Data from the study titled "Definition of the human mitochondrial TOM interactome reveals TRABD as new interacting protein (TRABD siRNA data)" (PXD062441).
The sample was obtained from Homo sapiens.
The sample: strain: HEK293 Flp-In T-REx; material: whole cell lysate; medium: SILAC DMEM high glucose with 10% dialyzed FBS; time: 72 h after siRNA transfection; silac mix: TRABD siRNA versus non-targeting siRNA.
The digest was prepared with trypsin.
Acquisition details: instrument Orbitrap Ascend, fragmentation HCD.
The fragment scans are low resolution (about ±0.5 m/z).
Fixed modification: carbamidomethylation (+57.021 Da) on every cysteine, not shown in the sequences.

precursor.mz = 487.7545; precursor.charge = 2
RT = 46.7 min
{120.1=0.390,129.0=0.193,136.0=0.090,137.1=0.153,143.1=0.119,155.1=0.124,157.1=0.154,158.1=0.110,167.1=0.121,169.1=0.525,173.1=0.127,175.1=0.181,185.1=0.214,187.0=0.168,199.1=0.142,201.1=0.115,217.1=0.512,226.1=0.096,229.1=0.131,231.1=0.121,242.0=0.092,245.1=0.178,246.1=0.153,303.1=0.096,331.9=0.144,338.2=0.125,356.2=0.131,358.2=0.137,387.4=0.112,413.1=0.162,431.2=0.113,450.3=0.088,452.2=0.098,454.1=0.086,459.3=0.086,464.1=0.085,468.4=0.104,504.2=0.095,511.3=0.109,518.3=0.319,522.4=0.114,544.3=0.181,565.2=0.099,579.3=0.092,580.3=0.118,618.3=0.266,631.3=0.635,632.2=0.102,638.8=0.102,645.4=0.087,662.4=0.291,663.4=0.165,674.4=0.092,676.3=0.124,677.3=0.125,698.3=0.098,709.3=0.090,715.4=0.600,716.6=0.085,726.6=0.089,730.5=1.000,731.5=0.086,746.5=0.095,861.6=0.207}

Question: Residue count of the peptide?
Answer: 8 residues long.

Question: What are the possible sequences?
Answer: {"LMVSMLDR(+10.01)": "secure, 99%"}

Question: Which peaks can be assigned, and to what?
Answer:
185.1 y_1
217.1 a_2
245.1 b_2
413.1 y_3 or b_4-H2O
431.2 b_4 or y_7²⁺
544.3 y_4
631.3 y_5
632.2 y_5 iso1
730.5 y_6
731.5 y_6 iso1
861.6 y_7

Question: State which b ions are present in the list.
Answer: b2.

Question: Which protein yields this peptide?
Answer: Sorcin (SRI, P30626), residues 77 to 84.

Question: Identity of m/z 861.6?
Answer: At m/z 861.6: y_7, corresponding to the last 7 residues (MVSMLDR), charge 1+.

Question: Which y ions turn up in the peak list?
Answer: y1, y4, y5, y6 and y7.